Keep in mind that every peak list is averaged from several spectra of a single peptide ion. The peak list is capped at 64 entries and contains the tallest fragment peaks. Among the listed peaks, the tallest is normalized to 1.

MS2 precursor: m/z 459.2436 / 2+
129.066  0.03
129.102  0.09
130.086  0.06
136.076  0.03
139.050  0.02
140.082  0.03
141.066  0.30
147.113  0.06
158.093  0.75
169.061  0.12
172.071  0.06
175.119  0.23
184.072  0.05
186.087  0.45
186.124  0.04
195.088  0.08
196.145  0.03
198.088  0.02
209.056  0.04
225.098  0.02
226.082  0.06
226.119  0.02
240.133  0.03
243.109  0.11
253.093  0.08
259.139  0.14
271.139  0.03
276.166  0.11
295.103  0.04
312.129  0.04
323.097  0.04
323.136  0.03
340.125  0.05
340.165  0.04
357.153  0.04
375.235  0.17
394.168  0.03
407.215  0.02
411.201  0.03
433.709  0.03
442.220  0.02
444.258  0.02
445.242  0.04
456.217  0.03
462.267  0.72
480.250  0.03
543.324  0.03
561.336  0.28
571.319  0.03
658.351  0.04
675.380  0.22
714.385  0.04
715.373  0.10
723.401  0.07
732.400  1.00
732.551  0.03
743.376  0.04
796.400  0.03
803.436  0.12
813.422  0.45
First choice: NAGNVSVTR 99%
Calculated mass: 916.4726 Da
Matched intensity: 72%
Protein: 6-phosphogluconolactonase (pgl, P52697)
Location: 102-110
Organism: Escherichia coli
Order taken from the database: none
Matched peaks: 129.066 int AG | 158.093 a2 | 169.061 b2-NH3 | 172.071 int GN | 175.119 y1 | 186.087 b2 | 225.098 b3-H2O | 226.082 b3-NH3 | 243.109 b3 | 259.139 y2-NH3 | 271.139 int GNV | 276.166 y2 | 340.125 b4-NH3 | 357.153 b4 | 375.235 y3 | 444.258 y4-H2O | 445.242 y4-NH3 | 456.217 b5 | 462.267 y4 | 543.324 y5-H2O | 561.336 y5 | 658.351 y6-NH3 | 675.380 y6 | 714.385 y7-H2O | 715.373 y7-NH3 | 732.400 y7 | 743.376 b8 | 803.436 y8

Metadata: Organism of origin: Escherichia coli. Dissociation method: HCD.